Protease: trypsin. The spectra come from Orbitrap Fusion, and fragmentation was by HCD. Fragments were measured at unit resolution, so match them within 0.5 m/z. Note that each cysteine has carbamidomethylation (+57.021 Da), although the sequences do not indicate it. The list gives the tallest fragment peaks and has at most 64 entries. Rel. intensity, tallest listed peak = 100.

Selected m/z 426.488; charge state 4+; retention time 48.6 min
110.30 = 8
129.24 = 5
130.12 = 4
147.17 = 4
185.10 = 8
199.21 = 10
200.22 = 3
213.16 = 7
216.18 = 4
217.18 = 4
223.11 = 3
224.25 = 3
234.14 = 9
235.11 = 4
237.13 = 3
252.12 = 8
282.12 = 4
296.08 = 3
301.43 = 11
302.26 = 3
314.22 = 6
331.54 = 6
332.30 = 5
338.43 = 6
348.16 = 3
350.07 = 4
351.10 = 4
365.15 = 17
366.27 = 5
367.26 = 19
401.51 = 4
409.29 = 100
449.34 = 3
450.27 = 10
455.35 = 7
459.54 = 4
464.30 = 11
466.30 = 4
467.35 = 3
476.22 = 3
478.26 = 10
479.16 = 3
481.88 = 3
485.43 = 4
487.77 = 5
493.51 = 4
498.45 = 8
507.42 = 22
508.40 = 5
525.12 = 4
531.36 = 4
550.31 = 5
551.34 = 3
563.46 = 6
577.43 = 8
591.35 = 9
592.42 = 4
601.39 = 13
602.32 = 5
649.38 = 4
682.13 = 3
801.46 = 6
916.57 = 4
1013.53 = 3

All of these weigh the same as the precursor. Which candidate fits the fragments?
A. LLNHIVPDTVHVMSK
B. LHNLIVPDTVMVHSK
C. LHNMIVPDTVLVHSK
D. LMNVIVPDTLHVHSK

Answer: A, LLNHIVPDTVHVMSK. How many b and y ions does each candidate match? 20 for A, 18 for B, 8 for C and 3 for D.

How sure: 99%
Fragment ions:
m/z 147.17: y1
m/z 199.21: a2
m/z 216.18: y2-H2O
m/z 234.14: y2
m/z 301.43: y5++
m/z 348.16: y3-NH3
m/z 365.15: y3
m/z 366.27: y3 M+1
m/z 409.29: y11+++
m/z 464.30: y4
m/z 478.26: b4
m/z 479.16: b4 M+1
m/z 507.42: y9++
m/z 591.35: b5
m/z 592.42: b5 M+1
m/z 601.39: y5
m/z 602.32: y5 M+1
m/z 801.46: y7
m/z 916.57: y8
m/z 1013.53: y9